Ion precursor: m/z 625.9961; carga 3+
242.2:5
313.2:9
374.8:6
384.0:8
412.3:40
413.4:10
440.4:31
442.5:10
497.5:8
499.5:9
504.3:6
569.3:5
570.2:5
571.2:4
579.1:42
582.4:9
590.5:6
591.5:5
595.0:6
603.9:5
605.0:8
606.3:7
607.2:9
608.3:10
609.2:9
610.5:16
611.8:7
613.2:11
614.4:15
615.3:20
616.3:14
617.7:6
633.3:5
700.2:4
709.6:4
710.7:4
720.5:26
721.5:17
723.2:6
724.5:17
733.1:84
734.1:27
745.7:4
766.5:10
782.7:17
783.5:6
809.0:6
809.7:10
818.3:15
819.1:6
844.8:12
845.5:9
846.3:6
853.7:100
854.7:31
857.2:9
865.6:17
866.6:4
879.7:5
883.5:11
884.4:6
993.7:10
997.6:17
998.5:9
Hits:
1. AVAAVPVSAINYSEDELK (0.99)
PTMs: none
Molecular formula: C83H134N20O29
Mass error: +2.1 ppm
Share of listed intensity explained: 62%
Backbone bonds with an ion: 11 of 17
Termini: one end was not made by the enzyme
Assignments:
y4: 504.3
y5: 633.3
y6: 720.5
y7: 883.5
y7²⁺: 442.5
y8: 997.6
y8²⁺: 499.5
y13²⁺: 733.1
y14²⁺: 782.7
y15²⁺: 818.3
y16²⁺: 853.7
b3: 242.2
b4: 313.2
b5: 412.3
b9: 766.5
b9²⁺: 384.0
b10: 879.7
b10²⁺: 440.4
b11: 993.7
b11²⁺: 497.5
b12²⁺: 579.1
b17²⁺: 865.6
y5-H2O: 615.3
y10-H2O²⁺: 582.4
b9-H2O²⁺: 374.8
b5 isotope: 413.4
y7 isotope: 884.4
y8 isotope: 998.5

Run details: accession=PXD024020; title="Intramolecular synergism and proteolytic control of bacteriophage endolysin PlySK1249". The study's record names Streptococcus agalactiae FSL S3-026 and Streptococcus dysgalactiae subsp. equisimilis SK1249. The protease here was trypsin. Fragments were measured at unit resolution, so match them within 0.5 m/z.